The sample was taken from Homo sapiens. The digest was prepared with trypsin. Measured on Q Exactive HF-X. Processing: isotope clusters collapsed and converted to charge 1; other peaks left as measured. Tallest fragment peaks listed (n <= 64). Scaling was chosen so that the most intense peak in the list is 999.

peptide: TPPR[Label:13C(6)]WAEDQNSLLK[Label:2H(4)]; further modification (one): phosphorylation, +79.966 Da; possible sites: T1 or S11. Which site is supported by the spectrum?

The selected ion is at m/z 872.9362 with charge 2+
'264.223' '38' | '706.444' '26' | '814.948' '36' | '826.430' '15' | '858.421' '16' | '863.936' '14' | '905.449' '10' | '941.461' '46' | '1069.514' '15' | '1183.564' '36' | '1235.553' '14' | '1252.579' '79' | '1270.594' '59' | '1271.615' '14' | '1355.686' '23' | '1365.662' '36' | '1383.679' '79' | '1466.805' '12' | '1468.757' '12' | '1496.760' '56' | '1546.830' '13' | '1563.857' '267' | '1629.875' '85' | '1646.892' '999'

For y6 at 706.444, y12 at 1466.805 and y13 at 1563.857, T1 gives a match and placement on S11 gives none. Modification site T1, peptide T[Phospho]PPR[Label:13C(6)]WAEDQNSLLK[Label:2H(4)].

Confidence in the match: 0.99
Peak assignments: y2 at 264.223; y6 at 706.444; b7-H3PO4 at 826.430; precursor-H2O++ at 863.936; b8-H3PO4 at 941.461; b9-H3PO4 at 1069.514; b10-H3PO4 at 1183.564; b11-H3PO4 at 1270.594; b12-H3PO4 at 1383.679; y12 at 1466.805; b13-H3PO4 at 1496.760; y13-NH3 at 1546.830; y13 at 1563.857